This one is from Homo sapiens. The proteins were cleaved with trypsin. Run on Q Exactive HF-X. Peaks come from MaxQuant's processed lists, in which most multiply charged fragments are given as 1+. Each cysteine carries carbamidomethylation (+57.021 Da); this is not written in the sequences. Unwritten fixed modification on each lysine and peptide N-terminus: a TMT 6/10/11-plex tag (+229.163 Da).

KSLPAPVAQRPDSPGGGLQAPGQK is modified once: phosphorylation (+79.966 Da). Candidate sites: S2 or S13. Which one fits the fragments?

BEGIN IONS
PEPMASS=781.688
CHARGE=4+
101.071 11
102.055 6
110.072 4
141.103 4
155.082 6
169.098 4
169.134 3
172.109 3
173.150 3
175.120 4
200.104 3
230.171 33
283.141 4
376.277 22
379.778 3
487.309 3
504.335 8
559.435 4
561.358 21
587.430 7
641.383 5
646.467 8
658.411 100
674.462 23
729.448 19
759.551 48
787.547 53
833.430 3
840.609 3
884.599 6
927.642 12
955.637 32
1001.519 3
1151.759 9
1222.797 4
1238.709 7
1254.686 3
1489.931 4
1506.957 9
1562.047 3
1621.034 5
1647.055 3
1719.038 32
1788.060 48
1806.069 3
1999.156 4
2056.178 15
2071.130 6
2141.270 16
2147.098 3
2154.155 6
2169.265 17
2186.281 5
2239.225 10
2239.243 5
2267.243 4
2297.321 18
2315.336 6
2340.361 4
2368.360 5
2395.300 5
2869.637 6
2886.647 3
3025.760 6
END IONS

It sits on S13: KSLPAPVAQRPDS[Phospho]PGGGLQAPGQK. The modification must be on S13, not on S2, to fit b3 at 787.547, b5 at 955.637 and b12 at 1719.038.

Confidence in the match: near certain
Fragment annotation: y1 376.28 | y2 504.34 | y3 561.36 | y4 658.41 | y5 729.45 | y11 1238.71 | b1 587.43 | b2 674.46 | b3 787.55 | b4 884.60 | b5 955.64 | b7 1151.76 | b8 1222.80 | b10 1506.96 | b12 1719.04 | b17 2154.16 | b18 2267.24 | b19 2395.30 | y2-NH3 487.31 | y4-NH3 641.38 | y19-H3PO4 2071.13 | y21-H3PO4 2239.23 | b10-NH3 1489.93 | b13-H3PO4 1788.06 | b16-H3PO4 1999.16 | b17-H3PO4 2056.18 | b18-H3PO4 2169.27 | b19-H3PO4 2297.32 | b20-H3PO4 2368.36 | a1 559.44 | a2 646.47 | a3 759.55 | a5 927.64 | a18 2239.24 | PA-CO internal 141.10 | PG internal 155.08 | PA internal 169.10 | AQ-CO internal 172.11 | AQ internal 200.10 | PGQ internal 283.14 | imm(Q) 101.07 | whole tag 230.17